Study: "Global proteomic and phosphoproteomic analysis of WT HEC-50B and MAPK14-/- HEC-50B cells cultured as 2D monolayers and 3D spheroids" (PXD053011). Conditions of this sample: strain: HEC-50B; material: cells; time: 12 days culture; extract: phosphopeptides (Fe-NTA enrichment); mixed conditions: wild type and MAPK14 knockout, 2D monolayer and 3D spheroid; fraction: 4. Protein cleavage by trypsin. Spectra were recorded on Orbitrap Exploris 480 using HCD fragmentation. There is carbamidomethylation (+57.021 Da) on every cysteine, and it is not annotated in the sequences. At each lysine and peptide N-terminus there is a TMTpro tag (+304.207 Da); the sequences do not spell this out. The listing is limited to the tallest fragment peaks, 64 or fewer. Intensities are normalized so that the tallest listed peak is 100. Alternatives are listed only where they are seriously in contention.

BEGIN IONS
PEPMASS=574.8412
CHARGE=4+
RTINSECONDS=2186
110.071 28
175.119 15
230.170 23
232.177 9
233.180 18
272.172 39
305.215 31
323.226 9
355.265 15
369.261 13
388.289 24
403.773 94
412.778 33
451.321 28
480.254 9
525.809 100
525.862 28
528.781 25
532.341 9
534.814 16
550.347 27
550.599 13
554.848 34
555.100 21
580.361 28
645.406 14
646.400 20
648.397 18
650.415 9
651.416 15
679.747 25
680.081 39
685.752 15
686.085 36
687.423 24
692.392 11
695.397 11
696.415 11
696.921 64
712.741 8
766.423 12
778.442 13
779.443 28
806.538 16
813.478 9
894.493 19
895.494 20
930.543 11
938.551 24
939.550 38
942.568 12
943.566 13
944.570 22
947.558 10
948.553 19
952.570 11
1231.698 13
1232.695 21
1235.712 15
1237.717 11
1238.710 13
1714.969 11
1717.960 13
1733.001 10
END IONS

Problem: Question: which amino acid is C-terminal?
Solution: That is lysine (K).

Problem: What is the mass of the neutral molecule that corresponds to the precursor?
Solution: 2295.336 Da, obtained as 4 × (m/z − 1.00728).

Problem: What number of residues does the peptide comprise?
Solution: Number of residues: 9.

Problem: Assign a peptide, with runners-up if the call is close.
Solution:
* KS(+79.97)PPKADEK: 0.99

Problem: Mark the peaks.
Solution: 305.215 is whole tag, 369.261 is b1++, 403.773 is b2-H3PO4++, 451.321 is y1+, 550.347 is parent-H3PO4++++, 550.599 is parent-H3PO4++++ isotope, 580.361 is y2+, 648.397 is y6++, 695.397 is y3+, 696.921 is y7++, 766.423 is y4+, 806.538 is b2-H3PO4+, 813.478 is int. PPKAD